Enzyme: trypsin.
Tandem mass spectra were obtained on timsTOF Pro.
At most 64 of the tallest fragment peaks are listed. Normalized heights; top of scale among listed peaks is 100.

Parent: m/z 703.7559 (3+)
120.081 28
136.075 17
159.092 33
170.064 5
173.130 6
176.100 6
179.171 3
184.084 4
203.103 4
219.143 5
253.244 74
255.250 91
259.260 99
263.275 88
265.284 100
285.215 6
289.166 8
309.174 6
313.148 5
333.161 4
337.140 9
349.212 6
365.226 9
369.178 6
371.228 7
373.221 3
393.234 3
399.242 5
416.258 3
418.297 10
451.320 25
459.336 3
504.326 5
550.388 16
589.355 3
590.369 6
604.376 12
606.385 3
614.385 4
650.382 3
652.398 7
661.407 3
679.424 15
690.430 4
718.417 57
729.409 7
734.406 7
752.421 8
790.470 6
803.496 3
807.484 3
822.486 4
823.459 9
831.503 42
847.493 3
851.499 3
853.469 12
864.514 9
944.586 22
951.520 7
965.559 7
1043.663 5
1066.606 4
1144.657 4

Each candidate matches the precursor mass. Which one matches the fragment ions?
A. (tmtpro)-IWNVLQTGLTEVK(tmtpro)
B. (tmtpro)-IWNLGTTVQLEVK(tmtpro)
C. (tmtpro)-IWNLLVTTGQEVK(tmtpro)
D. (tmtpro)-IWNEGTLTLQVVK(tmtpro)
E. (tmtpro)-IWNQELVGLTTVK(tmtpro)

(tmtpro)-IWNLLVTTGQEVK(tmtpro), labeled C.

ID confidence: 0.99
Peak labels:
* 718.42 = b3
* 831.50 = b4
* 159.09 = imm. W
* 451.32 = y1
* 944.59 = b5
* 550.39 = y2
* 679.42 = y3
* 604.38 = b2
* 418.30 = b1
* 864.51 = y5
* 965.56 = y6
* 790.47 = y4-NH3
* 1043.66 = b6
* 690.43 = a3
* 1066.61 = y7
* 847.49 = y5-NH3
* 807.48 = y4